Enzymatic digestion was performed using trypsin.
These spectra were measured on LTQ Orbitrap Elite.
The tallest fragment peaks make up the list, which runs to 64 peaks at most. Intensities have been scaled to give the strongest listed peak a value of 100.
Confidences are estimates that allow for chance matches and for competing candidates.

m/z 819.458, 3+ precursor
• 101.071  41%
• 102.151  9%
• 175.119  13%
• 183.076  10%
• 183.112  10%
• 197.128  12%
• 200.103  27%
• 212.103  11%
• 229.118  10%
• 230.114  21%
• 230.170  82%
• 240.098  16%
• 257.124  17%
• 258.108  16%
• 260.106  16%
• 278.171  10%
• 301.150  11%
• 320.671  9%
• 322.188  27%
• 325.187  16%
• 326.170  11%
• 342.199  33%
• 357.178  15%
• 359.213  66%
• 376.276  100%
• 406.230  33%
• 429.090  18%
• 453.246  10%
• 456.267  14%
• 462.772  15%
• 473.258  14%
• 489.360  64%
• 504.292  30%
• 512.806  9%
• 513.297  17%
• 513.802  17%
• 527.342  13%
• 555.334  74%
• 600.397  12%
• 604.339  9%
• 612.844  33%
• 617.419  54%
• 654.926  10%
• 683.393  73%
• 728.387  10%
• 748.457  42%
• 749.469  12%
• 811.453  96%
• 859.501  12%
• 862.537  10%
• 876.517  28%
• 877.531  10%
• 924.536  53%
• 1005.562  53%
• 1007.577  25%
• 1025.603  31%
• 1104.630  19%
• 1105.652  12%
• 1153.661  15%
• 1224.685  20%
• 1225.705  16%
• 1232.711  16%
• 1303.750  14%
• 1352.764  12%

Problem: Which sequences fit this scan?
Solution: (tmt)-EPVQQLTQAQVEQMQLK(tmt) - 0.99

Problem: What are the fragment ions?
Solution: y1+ at 376.276 | y2+ at 489.360 | y3+ at 617.419 | y4+ at 748.457 | y5+ at 876.517 | y6+ at 1005.562 | y7+ at 1104.630 | b1+ at 359.213 | b2+ at 456.267 | b3+ at 555.334 | b4+ at 683.393 | b5+ at 811.453 | b6+ at 924.536 | b9+ at 1224.685 | y3-NH3+ at 600.397 | y5-NH3+ at 859.501 | b7-H2O+ at 1007.577 | a3+ at 527.342 | int PV at 197.128 | int QA at 200.103 | int TQ-H2O at 212.103 | int VE at 229.118 | int TQ at 230.114 | int EQ-H2O at 240.098 | int QQ at 257.124 | int EQ at 258.108 | int QM at 260.106 | int TQA at 301.150 | int PVQ at 325.187 | int QVE at 357.178 | int PVQQ at 453.246 | imm. Q at 101.071 | cleaved tag at 230.170

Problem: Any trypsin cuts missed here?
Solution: It has none.

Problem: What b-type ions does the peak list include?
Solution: b1, b2, b3, b4, b5, b6 and b9.

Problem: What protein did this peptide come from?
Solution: Spermidine synthase (Srm, M0RCX8), residues 261 to 277; number of other genes with the same peptide: 1.